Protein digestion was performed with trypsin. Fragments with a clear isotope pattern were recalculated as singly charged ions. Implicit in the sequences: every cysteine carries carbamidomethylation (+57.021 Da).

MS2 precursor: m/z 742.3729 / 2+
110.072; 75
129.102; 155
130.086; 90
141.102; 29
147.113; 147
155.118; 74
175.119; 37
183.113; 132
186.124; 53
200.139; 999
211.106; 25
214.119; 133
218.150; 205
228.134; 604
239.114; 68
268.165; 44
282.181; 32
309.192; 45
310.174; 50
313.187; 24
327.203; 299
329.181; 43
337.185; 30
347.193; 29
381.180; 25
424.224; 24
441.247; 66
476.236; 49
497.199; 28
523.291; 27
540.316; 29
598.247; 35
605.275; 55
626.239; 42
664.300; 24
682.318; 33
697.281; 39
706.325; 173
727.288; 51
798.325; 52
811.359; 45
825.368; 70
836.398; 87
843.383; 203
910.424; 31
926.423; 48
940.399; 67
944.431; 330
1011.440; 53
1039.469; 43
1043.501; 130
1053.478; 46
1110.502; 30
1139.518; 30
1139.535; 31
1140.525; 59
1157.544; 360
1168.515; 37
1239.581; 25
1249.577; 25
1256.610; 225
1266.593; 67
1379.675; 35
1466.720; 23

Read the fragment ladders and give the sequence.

The neutral mass of the precursor (m/z 742.3729, 2+) is 1482.731 Da.

Start at 19.018 (water plus a proton) and follow the y series from the C-terminus:
y1 147.113: +128.095 = K
y2 218.150: +71.037 = A
y3 347.193: +129.043 = E
y4 476.236: +129.043 = E
y5 605.275: +129.039 = E
y6 706.325: +101.050 = T
y7 843.383: +137.058 = H
y8 944.431: +101.048 = T
y9 1043.501: +99.070 = V
y10 1157.544: +114.043 = N
y11 1256.610: +99.066 = V
Intact peptide (MH+) less the final y ion: 227.13 = possibly A + R, or L/I + N, or Q + V (order not shown)

From the N-terminus, the b series, with one proton (1.007) as its origin:
b2 228.134: +227.127 = possibly A + R, or L/I + N, or Q + V (order not shown)
b3 327.203: +99.069 = V
b4 441.247: +114.044 = N
b5 540.316: +99.069 = V
b(n) 1266.593: +726.277 = a stretch that the mass alone does not identify
From the end of the b ladder to the whole peptide (MH+, less water): 199.13 = possibly A + K (order not shown)

Combined: [227.127 Da]VNVTHTEEEAK. These steps give only the mass of each gap.

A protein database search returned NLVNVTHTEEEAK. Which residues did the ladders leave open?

NL accounts for the 227.127 gap (calc. 227.127).
The peptide's calculated mass is 1482.731 Da.

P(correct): 99%
Fragment assignments: 110.072 imm. H, 129.102 y1-H2O+, 130.086 y1-NH3+, 147.113 y1+, 186.124 VN-CO internal, 200.139 a2+, 211.106 b2-NH3+, 214.119 VN internal, 218.150 y2+, 228.134 b2+, 239.114 TH internal, 309.192 b3-H2O+, 310.174 b3-NH3+, 313.187 VNV internal, 327.203 b3+, 329.181 y3-H2O+, 347.193 y3+, 424.224 b4-NH3+, 441.247 b4+, 476.236 y4+, 497.199 HTEE internal, 523.291 b5-NH3+, 540.316 b5+, 605.275 y5+, 706.325 y6+, 825.368 y7-H2O+, 843.383 y7+, 926.423 y8-H2O+, 944.431 y8+, 1043.501 y9+, 1139.535 y10-H2O+, 1140.525 y10-NH3+, 1157.544 y10+, 1239.581 y11-NH3+, 1249.577 b11-NH3+, 1256.610 y11+, 1266.593 b11+